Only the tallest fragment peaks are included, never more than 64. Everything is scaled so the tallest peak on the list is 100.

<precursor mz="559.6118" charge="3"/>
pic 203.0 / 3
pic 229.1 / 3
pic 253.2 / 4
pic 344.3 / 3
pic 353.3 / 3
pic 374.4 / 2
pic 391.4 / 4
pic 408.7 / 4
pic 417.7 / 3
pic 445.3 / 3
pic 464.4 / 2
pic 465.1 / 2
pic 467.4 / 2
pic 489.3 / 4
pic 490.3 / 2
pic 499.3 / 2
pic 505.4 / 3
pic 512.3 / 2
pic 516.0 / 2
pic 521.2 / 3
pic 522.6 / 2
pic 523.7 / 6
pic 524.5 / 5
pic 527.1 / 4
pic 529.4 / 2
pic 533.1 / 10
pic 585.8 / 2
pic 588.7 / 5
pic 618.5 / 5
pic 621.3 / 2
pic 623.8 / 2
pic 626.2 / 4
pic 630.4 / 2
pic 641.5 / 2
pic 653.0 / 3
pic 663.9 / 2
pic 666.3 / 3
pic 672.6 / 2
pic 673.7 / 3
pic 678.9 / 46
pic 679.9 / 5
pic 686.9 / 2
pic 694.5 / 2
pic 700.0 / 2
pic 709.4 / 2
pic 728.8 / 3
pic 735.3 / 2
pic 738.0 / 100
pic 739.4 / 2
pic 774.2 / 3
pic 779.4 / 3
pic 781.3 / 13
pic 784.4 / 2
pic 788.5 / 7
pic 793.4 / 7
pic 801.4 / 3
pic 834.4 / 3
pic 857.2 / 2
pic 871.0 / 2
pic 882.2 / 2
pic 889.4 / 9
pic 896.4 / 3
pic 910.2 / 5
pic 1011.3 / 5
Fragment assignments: 203.0 is b2 | 489.3 is y4 | 666.3 is b6 | 738.0 is y12^2 | 781.3 is y6 | 788.5 is y13^2 | 896.4 is b8 | 910.2 is y7 | 1011.3 is y8
Best candidate: TTGLH(+57.02)VTEYEDNLK, 0.70; alternatively none of these, 0.30

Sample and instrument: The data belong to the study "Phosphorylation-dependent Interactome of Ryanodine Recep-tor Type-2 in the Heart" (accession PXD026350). Taxon: Mus musculus. Recorded for this sample: material: heart ventricle lysate. Enzyme: trypsin. Spectra were acquired by CID fragmentation; the instrument was LTQ Orbitrap Discovery. The fragment scans are low resolution (about ±0.5 m/z).